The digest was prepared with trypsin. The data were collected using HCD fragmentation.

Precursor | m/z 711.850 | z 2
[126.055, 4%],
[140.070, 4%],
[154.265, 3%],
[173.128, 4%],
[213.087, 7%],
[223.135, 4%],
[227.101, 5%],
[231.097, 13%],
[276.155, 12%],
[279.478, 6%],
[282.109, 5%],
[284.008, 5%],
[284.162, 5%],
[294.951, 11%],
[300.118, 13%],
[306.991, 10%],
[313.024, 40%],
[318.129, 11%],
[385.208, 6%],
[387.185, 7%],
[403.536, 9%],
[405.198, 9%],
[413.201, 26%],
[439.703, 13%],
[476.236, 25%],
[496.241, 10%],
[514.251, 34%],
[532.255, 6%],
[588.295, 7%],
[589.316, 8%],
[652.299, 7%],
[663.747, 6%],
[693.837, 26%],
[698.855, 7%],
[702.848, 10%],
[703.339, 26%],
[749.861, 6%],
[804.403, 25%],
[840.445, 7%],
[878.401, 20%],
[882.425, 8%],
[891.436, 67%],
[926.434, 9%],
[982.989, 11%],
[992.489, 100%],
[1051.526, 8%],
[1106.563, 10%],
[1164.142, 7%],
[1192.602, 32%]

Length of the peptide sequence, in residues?
Residues: 13.

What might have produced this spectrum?
Q(+0.98)TSLTSSQLAEEK (prob. 0.99)

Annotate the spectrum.
| m/z | ion |
|---|---|
| 213.087 | b2-H2O |
| 231.097 | b2 |
| 276.155 | y2 |
| 300.118 | b3-H2O |
| 318.129 | b3 |
| 387.185 | y3-H2O |
| 405.198 | y3 |
| 413.201 | b4-H2O |
| 476.236 | y4 |
| 514.251 | b5-H2O |
| 532.255 | b5 |
| 588.295 | y11-NH3++ |
| 589.316 | y5 |
| 702.848 | precursor-H2O++ |
| 703.339 | precursor-NH3++ |
| 804.403 | y7 |
| 891.436 | y8 |
| 992.489 | y9 |
| 1192.602 | y11 |